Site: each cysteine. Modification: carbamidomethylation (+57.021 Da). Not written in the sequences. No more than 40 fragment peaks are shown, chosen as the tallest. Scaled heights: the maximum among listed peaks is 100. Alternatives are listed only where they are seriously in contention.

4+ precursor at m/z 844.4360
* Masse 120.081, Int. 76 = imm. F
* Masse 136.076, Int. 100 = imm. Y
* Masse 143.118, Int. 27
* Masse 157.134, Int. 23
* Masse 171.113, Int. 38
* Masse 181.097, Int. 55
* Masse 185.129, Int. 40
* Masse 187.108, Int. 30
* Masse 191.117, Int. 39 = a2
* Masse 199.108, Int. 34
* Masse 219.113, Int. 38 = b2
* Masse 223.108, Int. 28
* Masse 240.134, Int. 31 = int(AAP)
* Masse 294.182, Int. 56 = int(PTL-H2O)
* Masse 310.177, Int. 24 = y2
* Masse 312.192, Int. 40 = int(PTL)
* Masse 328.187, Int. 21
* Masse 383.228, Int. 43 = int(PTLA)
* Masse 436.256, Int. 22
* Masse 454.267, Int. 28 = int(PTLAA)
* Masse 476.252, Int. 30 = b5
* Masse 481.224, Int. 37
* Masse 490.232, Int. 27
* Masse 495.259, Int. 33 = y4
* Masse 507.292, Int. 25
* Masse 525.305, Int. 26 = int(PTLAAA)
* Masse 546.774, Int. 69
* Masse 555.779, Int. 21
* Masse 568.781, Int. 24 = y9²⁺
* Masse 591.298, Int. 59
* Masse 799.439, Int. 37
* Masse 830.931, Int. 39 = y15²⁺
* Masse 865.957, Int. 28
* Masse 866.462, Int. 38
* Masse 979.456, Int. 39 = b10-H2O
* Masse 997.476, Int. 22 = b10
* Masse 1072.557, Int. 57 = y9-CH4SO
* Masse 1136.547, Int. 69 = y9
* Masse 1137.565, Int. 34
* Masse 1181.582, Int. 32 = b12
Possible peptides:
#1 FASGISM(ox)VTSLALAVSYPTLAAAPHM(ox)FINAYK [90%]
Chemical formula: C155H240N36O44S2; Error: +1.7 ppm; Bonds covered: 8 of 31

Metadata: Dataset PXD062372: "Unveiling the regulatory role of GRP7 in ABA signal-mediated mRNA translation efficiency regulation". organism=Arabidopsis thaliana. The study examines how abscisic acid signalling regulates mRNA translation efficiency in Arabidopsis through the RNA-binding proteins GRP7 and GRP8. In this proteomics part, FLAG-tagged ribosomal protein eL18 was immunoprecipitated from transgenic seedlings to identify ribosome-associated proteins, with wild-type Col-0 seedlings as the negative control. Sample details: material: seedlings, 3 days old; strain: Col-0; genotype: pACTIN2::FLAG-eL18y transgenic; extract: anti-FLAG immunoprecipitate; method: in-gel digest, nanoLC-MS/MS Q Exactive. enzyme=trypsin. Frag. method: HCD.